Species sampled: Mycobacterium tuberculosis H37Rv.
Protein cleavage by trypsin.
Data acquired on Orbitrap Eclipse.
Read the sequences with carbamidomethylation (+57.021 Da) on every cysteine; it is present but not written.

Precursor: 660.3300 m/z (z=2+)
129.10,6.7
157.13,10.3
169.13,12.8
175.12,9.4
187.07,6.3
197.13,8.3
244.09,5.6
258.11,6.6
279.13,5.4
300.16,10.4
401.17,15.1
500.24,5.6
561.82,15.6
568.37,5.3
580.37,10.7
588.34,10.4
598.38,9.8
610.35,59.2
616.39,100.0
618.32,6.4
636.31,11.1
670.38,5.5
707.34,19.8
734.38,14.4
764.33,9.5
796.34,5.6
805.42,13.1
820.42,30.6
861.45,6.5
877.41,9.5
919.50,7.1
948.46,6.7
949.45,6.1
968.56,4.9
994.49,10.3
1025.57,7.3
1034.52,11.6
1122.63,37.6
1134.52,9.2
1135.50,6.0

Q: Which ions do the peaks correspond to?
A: 636.31 (y5+), 707.34 (y6+), 820.42 (y7+), 919.50 (y8+), 1034.52 (y9+), 187.07 (b2+), 401.17 (b4+), 500.24 (b5+), 129.10 (y1-H2O+)

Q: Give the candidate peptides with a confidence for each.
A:
- ADVDVLAMQETK (confidence 0.99)